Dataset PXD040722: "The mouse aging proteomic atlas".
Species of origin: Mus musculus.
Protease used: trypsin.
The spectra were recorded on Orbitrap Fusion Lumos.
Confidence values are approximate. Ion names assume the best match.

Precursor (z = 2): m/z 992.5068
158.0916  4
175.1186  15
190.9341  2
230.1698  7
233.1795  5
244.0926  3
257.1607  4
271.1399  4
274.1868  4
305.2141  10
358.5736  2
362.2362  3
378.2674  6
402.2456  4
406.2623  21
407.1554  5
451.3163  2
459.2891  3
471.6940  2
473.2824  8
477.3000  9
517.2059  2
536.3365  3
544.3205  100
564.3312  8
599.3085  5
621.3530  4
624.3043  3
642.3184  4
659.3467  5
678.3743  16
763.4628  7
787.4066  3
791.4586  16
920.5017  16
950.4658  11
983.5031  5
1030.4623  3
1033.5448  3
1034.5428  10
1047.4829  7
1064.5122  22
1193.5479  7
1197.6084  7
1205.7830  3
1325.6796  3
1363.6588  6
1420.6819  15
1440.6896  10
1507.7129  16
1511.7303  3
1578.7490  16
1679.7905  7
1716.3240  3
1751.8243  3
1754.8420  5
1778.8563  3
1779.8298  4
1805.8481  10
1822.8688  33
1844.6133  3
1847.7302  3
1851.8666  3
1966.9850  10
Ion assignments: 158.0916 [y(1)-NH3], 175.1186 [y(1)], 244.0926 [int EN], 257.1607 [y(2)-NH3], 271.1399 [int AAQ], 274.1868 [y(2)], 305.2141 [tag ion], 378.2674 [a(1)], 402.2456 [y(3)], 406.2623 [b(1)], 407.1554 [int ENY], 459.2891 [b(2)-H2O], 473.2824 [y(4)], 477.3000 [b(2)], 536.3365 [a(3)], 544.3205 [y(5)], 564.3312 [b(3)], 621.3530 [b(4)], 642.3184 [y(6)-NH3], 659.3467 [y(6)], 678.3743 [b(5)], 763.4628 [a(6)], 787.4066 [y(7)], 791.4586 [b(6)], 920.5017 [b(7)], 950.4658 [y(8)], 983.5031 [prec-H2O^2], 1034.5428 [b(8)], 1047.4829 [y(9)-NH3], 1064.5122 [y(9)], 1193.5479 [y(10)], 1197.6084 [b(9)], 1363.6588 [y(12)], 1420.6819 [y(13)], 1440.6896 [b(11)], 1507.7129 [y(14)], 1511.7303 [b(12)], 1578.7490 [y(15)]
Plausible peptides:
* [TMTpro]-TASGGIENYQDAAQVR (very high)
Elemental formula: C77[13C]7H135N23[15N]2O30; Calculated monoisotopic mass: 1982.9982 Da; Cleavages seen: 15 of 15; Measured neutral mass: 1982.999 Da; Residues whose order the peaks leave open: none